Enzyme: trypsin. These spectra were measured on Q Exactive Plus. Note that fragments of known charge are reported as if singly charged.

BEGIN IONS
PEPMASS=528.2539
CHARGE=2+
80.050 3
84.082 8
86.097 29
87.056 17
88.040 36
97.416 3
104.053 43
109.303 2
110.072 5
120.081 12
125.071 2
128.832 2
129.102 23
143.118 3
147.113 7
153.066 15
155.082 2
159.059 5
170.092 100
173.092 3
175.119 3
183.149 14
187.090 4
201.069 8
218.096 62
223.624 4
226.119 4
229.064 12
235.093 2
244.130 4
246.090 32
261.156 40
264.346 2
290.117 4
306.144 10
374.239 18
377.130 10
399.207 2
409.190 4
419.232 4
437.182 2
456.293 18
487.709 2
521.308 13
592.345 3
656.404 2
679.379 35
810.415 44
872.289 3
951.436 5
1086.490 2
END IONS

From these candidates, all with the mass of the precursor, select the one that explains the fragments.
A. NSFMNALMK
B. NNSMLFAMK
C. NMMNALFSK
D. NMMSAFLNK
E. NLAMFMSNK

Choice D, NMMSAFLNK. The b and y ions that match come to 1 for A, 1 for B, 5 for C, 9 for D and 2 for E.

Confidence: 99%
Ions assigned: 84.08 is immonium K-NH3 | 86.10 is immonium L/I | 87.06 is a(1) | 104.05 is immonium M | 120.08 is immonium F | 129.10 is y(1)-H2O | 147.11 is y(1) | 218.10 is a(2) | 229.06 is b(2)-NH3 | 244.13 is y(2)-NH3 | 246.09 is b(2) | 261.16 is y(2) | 290.12 is int(MSA) | 306.14 is int(SAF) | 374.24 is y(3) | 377.13 is b(3) | 419.23 is int(SAFL) | 437.18 is int(MSAF) | 521.31 is y(4) | 592.35 is y(5) | 679.38 is y(6) | 810.42 is y(7)